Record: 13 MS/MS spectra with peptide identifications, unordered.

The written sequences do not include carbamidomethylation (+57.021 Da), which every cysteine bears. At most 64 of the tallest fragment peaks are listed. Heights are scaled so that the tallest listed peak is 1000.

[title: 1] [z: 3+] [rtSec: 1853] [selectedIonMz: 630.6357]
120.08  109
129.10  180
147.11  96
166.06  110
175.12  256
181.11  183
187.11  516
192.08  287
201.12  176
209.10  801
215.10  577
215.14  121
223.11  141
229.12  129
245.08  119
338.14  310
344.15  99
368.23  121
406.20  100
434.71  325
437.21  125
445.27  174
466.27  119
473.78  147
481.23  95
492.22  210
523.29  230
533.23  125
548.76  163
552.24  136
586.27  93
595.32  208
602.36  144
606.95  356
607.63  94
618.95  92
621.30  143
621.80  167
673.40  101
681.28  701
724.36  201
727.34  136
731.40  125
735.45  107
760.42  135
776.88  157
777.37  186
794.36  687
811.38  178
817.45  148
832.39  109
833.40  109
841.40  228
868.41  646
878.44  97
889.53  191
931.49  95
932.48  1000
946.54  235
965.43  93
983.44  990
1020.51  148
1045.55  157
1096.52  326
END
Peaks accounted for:
* 175.12 = y1
* 181.11 = a2
* 187.11 = internal-VD-CO
* 201.12 = internal-EV-CO
* 209.10 = b2
* 215.10 = internal-VD
* 229.12 = internal-EV
* 245.08 = internal-DE
* 338.14 = b3
* 344.15 = internal-EVD
* 406.20 = y6++
* 434.71 = y7++
* 437.21 = b4
* 466.27 = y3
* 492.22 = y8++
* 548.76 = y9++
* 552.24 = b5
* 595.32 = y4
* 606.95 = y15+++
* 681.28 = b6
* 724.36 = y5
* 727.34 = y12++
* 794.36 = b7
* 811.38 = y6
* 832.39 = y14-H2O++
* 841.40 = y14++
* 868.41 = y7
* 965.43 = y8-H2O
* 983.44 = y8
* 1096.52 = y9
Suggested sequence: AHEVDELLDGSEEKYR [near certain]
Mods: none | Calculated mass: 1888.8803 Da | Matched intensity: 62% | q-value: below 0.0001

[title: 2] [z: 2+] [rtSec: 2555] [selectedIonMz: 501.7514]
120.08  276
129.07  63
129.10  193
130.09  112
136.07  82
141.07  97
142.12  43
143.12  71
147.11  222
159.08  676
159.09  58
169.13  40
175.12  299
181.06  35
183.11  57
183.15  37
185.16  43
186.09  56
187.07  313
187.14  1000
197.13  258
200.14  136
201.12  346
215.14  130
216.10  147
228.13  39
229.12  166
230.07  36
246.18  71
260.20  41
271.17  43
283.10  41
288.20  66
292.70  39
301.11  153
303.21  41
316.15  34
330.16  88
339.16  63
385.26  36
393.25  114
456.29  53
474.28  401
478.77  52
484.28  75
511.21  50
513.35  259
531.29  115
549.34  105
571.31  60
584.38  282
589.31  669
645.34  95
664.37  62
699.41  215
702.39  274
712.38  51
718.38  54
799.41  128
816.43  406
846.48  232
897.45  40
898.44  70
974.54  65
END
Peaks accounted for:
* 159.08 = a2
* 159.09 = Imm-W
* 175.12 = y1
* 187.07 = b2
* 271.17 = y2-NH3
* 283.10 = b3-H2O
* 288.20 = y2
* 301.11 = b3
* 474.28 = y3
* 511.21 = b5-H2O
* 589.31 = y4
* 702.39 = y5
* 816.43 = y6
Suggested sequence: DANIDWLR [near certain]
Mods: none | Calculated mass: 1001.4930 Da | Matched intensity: 36% | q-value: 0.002

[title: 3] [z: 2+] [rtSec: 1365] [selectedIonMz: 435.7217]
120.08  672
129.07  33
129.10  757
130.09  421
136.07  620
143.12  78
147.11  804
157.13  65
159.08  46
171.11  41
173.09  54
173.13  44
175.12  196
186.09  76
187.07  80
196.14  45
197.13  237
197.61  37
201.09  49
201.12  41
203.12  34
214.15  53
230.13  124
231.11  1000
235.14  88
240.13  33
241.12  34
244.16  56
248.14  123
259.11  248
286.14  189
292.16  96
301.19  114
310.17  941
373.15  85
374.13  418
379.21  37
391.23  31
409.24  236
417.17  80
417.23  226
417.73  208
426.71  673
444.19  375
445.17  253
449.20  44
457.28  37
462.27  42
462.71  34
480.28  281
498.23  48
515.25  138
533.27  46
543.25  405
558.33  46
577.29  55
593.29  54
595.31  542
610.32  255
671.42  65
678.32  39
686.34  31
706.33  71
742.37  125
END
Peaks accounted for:
* 120.08 = Imm-F
* 129.10 = y1-H2O
* 130.09 = y1-NH3
* 136.07 = Imm-Y
* 143.12 = internal-AV-CO
* 147.11 = y1
* 159.08 = internal-DA-CO
* 171.11 = internal-AV
* 187.07 = internal-DA
* 248.14 = a2
* 259.11 = b2-NH3
* 286.14 = internal-DAV
* 292.16 = y2-H2O
* 310.17 = y2
* 373.15 = b3-H2O
* 374.13 = b3-NH3
* 391.23 = y3-H2O
* 409.24 = y3
* 426.71 = prec-H2O++
* 444.19 = b4-H2O
* 445.17 = b4-NH3
* 449.20 = internal-DAVY
* 462.27 = y4-H2O
* 480.28 = y4
* 543.25 = b5-H2O
* 577.29 = y5-H2O
* 595.31 = y5
* 742.37 = y6
Suggested sequence: QFDAVYK [near certain]
Mods: none | Calculated mass: 869.4283 Da | Matched intensity: 69% | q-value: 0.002

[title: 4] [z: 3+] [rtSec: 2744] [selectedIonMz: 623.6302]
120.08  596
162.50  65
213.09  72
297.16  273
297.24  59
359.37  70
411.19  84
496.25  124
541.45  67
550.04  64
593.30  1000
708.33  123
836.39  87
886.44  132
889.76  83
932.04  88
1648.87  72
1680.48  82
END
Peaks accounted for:
* 120.08 = Imm-F
* 213.09 = internal-PD
* 297.16 = y5++
* 496.25 = y4
* 593.30 = y5
* 708.33 = y6
* 836.39 = y7
Suggested sequence: LSQPTPDFFQDPGYTR [very likely]
Mods: none | Calculated mass: 1867.8741 Da | Matched intensity: 72% | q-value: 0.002

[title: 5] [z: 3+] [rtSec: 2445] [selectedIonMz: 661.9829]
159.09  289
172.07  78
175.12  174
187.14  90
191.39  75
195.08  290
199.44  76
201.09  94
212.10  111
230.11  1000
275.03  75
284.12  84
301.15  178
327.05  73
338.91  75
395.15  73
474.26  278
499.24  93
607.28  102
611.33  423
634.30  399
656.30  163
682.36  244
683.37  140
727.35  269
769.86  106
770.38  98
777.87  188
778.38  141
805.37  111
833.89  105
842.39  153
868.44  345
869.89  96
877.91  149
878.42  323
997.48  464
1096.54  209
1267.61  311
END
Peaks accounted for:
* 159.09 = Imm-W
* 172.07 = internal-GN
* 175.12 = y1
* 201.09 = internal-AE
* 212.10 = b2-H2O
* 230.11 = b2
* 284.12 = b3-NH3
* 301.15 = b3
* 474.26 = y4
* 499.24 = y8++
* 611.33 = y5
* 634.30 = y11++
* 656.30 = prec-NH3+++
* 682.36 = y6
* 727.35 = y12++
* 777.87 = y13++
* 842.39 = y14++
* 868.44 = y7
* 877.91 = y15++
* 997.48 = y8
* 1096.54 = y9
* 1267.61 = y11
Suggested sequence: TQAETWGNVEWAHGIER [near certain]
Mods: none | Calculated mass: 1982.9235 Da | Matched intensity: 74% | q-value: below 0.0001

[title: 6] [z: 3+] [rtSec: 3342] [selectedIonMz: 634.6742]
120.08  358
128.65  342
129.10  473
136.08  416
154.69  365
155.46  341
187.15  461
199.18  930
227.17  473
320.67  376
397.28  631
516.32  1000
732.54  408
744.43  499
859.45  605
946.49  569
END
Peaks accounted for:
* 199.18 = a2
* 227.17 = b2
* 397.28 = b4
* 516.32 = y4
* 744.43 = y6
* 859.45 = y7
* 946.49 = y8
Suggested sequence: ILGLISEETSDEVDIIR [very likely]
Mods: none | Calculated mass: 1900.9993 Da | Matched intensity: 57% | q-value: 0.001

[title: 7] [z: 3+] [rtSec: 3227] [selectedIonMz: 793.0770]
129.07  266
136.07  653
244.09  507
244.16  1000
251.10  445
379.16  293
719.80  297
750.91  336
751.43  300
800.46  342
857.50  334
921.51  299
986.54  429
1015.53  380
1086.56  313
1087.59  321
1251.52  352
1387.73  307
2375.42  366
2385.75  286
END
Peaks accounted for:
* 129.07 = b2
* 136.07 = Imm-Y
* 244.09 = b3
* 244.16 = y2
* 750.91 = y14++
* 800.46 = y15++
* 921.51 = y17++
* 1015.53 = y9
* 1086.56 = y10
* 1387.73 = y13
Suggested sequence: GADYEEIVLTSIAGEDKTQIPK [very likely]
Mods: none | Calculated mass: 2376.2060 Da | Matched intensity: 56% | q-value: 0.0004

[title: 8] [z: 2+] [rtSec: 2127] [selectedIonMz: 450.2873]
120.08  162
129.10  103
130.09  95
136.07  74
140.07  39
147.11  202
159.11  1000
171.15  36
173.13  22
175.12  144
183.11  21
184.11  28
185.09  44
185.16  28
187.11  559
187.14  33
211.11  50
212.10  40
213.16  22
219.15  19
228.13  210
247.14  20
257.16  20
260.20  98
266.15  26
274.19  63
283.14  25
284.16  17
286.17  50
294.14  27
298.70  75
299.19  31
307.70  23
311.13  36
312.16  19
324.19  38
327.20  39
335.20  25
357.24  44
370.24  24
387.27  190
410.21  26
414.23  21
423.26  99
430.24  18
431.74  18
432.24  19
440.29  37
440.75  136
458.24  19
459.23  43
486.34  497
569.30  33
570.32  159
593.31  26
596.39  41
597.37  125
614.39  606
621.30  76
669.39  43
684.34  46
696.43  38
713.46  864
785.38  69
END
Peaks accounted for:
* 159.11 = a2
* 175.12 = y1
* 185.16 = internal-VL-CO
* 187.11 = b2
* 213.16 = internal-VL
* 228.13 = internal-VQ
* 257.16 = y2-NH3
* 274.19 = y2
* 286.17 = b3
* 307.70 = y5++
* 327.20 = internal-VVQ
* 357.24 = y6++
* 370.24 = y3-NH3
* 387.27 = y3
* 414.23 = b4
* 440.29 = internal-VQVL
* 486.34 = y4
* 597.37 = y5-NH3
* 614.39 = y5
* 696.43 = y6-NH3
* 713.46 = y6
Suggested sequence: SVVQVLVR [near certain]
Mods: none | Calculated mass: 898.5600 Da | Matched intensity: 67% | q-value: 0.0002

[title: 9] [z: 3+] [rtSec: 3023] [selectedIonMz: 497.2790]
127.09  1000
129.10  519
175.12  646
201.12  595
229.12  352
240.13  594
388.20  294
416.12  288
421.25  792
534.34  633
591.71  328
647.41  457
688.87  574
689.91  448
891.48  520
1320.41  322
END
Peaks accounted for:
* 175.12 = y1
* 201.12 = a2
* 229.12 = b2
* 421.25 = y3
* 534.34 = y4
* 647.41 = y5
* 688.87 = y11++
* 891.48 = y7
Suggested sequence: LDIEKDELLVFR [near certain]
Mods: none | Calculated mass: 1488.8188 Da | Matched intensity: 55% | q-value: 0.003

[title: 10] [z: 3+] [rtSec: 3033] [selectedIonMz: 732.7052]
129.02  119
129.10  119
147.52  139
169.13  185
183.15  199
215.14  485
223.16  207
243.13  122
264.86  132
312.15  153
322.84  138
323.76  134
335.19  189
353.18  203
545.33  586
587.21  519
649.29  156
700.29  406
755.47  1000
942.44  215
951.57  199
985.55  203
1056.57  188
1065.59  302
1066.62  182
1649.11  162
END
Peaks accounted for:
* 129.10 = y1-H2O
* 215.14 = a2
* 243.13 = b2
* 312.15 = internal-PVD
* 335.19 = y3
* 545.33 = y5
* 587.21 = internal-PVDCD
* 700.29 = internal-PVDCDI
* 755.47 = y7
* 942.44 = b8
* 985.55 = y9
Suggested sequence: ELPVDCDIPTATEPLPISTK [very likely]
Mods: only the fixed ones | Calculated mass: 2195.1032 Da | Matched intensity: 60% | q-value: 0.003

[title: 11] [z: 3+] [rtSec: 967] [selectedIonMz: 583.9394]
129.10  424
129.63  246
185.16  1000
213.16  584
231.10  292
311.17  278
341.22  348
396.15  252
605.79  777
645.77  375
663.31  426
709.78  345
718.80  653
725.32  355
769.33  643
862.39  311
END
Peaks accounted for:
* 185.16 = a2
* 213.16 = b2
* 231.10 = internal-TE
* 645.77 = y11-NH3++
* 718.80 = y12++
* 725.32 = y6
* 769.33 = y13++
* 862.39 = y7
Suggested sequence: VLTEQTSEHYDASNR [very likely]
Mods: none | Calculated mass: 1748.7966 Da | Matched intensity: 58% | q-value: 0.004

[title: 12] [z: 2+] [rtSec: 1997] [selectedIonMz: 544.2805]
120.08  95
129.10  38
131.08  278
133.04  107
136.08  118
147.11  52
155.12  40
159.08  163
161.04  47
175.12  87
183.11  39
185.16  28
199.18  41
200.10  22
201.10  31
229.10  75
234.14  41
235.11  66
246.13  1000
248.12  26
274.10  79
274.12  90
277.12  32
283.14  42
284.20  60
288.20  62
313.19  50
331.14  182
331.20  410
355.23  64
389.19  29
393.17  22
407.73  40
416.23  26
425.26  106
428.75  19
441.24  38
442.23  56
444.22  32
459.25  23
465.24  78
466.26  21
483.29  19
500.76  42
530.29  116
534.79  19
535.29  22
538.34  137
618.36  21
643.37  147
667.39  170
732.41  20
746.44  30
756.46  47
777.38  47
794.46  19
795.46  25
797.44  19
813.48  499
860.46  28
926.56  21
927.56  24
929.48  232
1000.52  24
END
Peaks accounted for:
* 120.08 = Imm-F
* 131.08 = a2
* 159.08 = b2
* 175.12 = y1
* 274.10 = b3
* 288.20 = y2
* 407.73 = y6++
* 425.26 = y3
* 465.24 = y7++
* 500.76 = y8++
* 538.34 = y4
* 667.39 = y5
* 929.48 = y7
* 1000.52 = y8
Suggested sequence: SADFELHIR [near certain]
Mods: none | Calculated mass: 1086.5458 Da | Matched intensity: 28% | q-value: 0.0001

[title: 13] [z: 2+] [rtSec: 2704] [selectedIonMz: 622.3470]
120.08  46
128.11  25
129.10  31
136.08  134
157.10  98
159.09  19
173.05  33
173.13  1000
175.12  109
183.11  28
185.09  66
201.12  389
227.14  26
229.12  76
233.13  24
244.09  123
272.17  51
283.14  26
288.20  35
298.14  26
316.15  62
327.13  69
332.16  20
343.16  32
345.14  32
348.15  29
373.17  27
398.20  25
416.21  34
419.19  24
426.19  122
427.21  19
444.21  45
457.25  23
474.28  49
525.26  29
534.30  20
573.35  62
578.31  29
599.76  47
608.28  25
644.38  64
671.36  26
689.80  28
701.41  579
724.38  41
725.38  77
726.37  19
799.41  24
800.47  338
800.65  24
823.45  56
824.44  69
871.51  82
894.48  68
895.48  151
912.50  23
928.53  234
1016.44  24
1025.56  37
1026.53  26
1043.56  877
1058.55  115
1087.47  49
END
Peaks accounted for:
* 129.10 = internal-VG-CO
* 157.10 = internal-VG
* 159.09 = Imm-W
* 173.05 = internal-DG
* 173.13 = a2
* 175.12 = y1
* 183.11 = b2-H2O
* 201.12 = b2
* 244.09 = internal-DGA
* 288.20 = y2
* 298.14 = b3-H2O
* 316.15 = b3
* 343.16 = internal-VDGA
* 373.17 = b4
* 416.21 = a5
* 426.19 = b5-H2O
* 444.21 = b5
* 457.25 = y3-NH3
* 474.28 = y3
* 525.26 = b6-H2O
* 573.35 = y4
* 644.38 = y5
* 701.41 = y6
* 800.47 = y7
* 871.51 = y8
* 928.53 = y9
* 1026.53 = y10-NH3
* 1043.56 = y10
Suggested sequence: TVDGAVGAVWLR [very likely]
Mods: none | Calculated mass: 1242.6721 Da | Matched intensity: 74% | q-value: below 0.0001

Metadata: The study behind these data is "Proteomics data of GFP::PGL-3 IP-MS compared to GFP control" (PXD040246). The biological material was derived from Caenorhabditis elegans. Recorded for this sample: material: embryos; treatment: heat stress (26 °C); extract: GFP-Trap immunoprecipitation. Cleavage enzyme: trypsin. Fragmentation was carried out by HCD, with Orbitrap Exploris 480 as the instrument.